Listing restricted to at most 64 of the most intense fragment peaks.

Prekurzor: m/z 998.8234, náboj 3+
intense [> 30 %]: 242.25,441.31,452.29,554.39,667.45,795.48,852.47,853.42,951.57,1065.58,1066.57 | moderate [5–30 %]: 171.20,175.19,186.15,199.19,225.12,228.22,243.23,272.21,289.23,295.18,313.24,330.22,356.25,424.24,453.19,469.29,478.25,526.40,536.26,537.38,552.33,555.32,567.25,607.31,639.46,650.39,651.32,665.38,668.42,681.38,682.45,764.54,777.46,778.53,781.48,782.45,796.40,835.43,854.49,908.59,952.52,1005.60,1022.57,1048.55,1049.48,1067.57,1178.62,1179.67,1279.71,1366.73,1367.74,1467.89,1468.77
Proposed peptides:
1) LQPTNQLINPTSGYTSTLNVGNNDYNR	99%
PTMs: none
Formula: C127H200N38O46
Explained intensity: 68%
Measured neutral mass: 2993.448 Da
Peaks accounted for:
852.47: y7
1065.58: y9
853.42: y7 isotope
452.29: y3
554.39: b5
242.25: b2
951.57: y8
1066.57: y9 isotope
795.48: b7 or y6
1178.62: y10
1366.73: y12
1048.55: y9-17
665.38: b6-17
952.52: y8 isotope
175.19: y1
537.38: b5-17
1022.57: b9 or b19^2+
1468.77: y13 isotope
225.12: b2-17
681.38: y5
1467.89: y13
1179.67: y10 isotope
1279.71: y11
778.53: b7-17
526.40: a5
555.32: b5 isotope
272.21: y2-17
835.43: y7-17 or y15-18^2+
908.59: b8
567.25: y4
1367.74: y12 isotope
777.46: y6-18 or b7-18
764.54: b14^2+
289.23: y2
453.19: y3 isotope
1005.60: b9-17
1049.48: y9-17 isotope

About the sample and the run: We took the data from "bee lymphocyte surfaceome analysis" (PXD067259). Sample species: Apis mellifera. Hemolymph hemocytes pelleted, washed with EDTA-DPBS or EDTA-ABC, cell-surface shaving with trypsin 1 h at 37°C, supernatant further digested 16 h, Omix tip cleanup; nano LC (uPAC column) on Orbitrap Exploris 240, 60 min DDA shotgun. Recorded for this sample: material: hemocytes; extract: cell-surface tryptic shaving peptides. Digestion: trypsin. Acquisition: HCD on Orbitrap Exploris 240. MS2 resolution: low (0.5 m/z tolerance).